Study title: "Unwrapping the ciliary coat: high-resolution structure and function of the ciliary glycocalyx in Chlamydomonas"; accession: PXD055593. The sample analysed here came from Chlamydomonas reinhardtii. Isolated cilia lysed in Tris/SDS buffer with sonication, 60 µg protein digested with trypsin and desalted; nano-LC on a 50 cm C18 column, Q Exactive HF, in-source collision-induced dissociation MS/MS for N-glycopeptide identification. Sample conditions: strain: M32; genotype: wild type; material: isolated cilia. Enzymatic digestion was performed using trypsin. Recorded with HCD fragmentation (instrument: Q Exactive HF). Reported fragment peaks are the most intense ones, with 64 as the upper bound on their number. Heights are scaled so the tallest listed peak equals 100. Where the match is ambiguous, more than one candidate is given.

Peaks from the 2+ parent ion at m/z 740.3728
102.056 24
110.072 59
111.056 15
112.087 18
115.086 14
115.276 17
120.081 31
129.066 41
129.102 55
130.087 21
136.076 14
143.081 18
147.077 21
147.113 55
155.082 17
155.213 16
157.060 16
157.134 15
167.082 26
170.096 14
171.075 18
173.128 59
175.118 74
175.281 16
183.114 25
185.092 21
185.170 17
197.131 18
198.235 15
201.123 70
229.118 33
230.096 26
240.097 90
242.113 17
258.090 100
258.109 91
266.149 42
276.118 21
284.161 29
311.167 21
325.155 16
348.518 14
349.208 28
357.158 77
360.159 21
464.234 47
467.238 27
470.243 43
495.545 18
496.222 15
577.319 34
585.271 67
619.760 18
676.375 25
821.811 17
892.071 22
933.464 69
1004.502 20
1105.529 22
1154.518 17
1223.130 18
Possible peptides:
1. SSTVTAPC[Carbamidomethyl]VLDTTK: 0.99
Formula: C61H106N16O24S
Bond coverage: 7 of 13
Stretches of unproven order: S1-T3, V4-T5, P7-V9
Fragment annotation: 129.10: y1-H2O, 130.09: y1-NH3, 147.08: a2, 147.11: y1, 157.06: b2-H2O, 258.11: b3-H2O, 276.12: b3, 349.21: y3, 357.16: internal-PC[Carbamidomethyl]V, 464.23: y4, 467.24: y8++, 470.24: internal-PC[Carbamidomethyl]VL, 577.32: y5, 585.27: internal-PC[Carbamidomethyl]VLD, 933.46: y8, 1004.50: y9